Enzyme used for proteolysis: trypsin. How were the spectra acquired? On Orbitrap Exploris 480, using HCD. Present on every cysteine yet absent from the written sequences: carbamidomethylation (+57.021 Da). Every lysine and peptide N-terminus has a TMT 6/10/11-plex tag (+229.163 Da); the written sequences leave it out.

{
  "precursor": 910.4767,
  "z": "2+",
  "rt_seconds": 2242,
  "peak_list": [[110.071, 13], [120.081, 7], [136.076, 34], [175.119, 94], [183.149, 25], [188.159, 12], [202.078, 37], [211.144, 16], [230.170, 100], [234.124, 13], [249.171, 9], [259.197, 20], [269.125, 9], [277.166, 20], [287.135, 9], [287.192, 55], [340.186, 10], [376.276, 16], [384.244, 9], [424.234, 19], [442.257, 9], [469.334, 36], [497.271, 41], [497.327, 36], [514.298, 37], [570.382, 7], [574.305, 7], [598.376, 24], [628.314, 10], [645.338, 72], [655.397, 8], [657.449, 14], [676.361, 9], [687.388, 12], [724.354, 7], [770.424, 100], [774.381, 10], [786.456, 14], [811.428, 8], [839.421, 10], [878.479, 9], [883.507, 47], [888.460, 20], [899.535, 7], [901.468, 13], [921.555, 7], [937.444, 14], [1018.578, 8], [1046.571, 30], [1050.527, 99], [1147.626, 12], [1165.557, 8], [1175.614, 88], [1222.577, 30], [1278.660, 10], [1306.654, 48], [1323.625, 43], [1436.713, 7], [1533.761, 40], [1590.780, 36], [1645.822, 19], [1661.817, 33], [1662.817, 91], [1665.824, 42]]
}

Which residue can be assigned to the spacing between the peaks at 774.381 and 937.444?
The gap comes to 163.063. The residue that fits is tyrosine (Y), residue mass 163.063.

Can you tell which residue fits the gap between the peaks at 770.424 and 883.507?
A gap of 113.083 fits leucine or isoleucine (L/I), residue mass 113.084.

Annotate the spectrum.
770.424	b6
230.170	tag ion
1050.527	y8
175.119	y1
1175.614	b9
645.338	y5
287.192	b1
1306.654	b10
883.507	b7
1323.625	y11
497.271	y4-17
1533.761	y13
514.298	y4
497.327	b3
469.334	a3
136.076	immonium Y
1046.571	b8
1222.577	y10
183.149	int(PI-28)
598.376	b4
259.197	a1
1645.822	b13
211.144	int(PI)
937.444	y7
901.468	parent-18^2
1147.626	a9
340.186	int(PLE)
774.381	y6
1278.660	a10
628.314	y5-17
384.244	b2
287.135	y2-17
1165.557	y9
655.397	b5
1018.578	a8
570.382	a4
1436.713	y12

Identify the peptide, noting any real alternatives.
{"GPITGDLYEMPLER": "firm, 99%"}

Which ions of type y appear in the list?
y1, y4, y5, y6, y7, y8, y9, y10, y11, y12 and y13.

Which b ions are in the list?
b1, b2, b3, b4, b5, b6, b7, b8, b9, b10 and b13.

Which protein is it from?
ATP synthase subunit alpha (atpA, A0A1N7JY90, Chryseobacterium gambrini), residues 120 to 133 (shared; other genes: 1).

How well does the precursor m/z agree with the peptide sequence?
Error 0.0 ppm vs. calculated m/z 910.4767.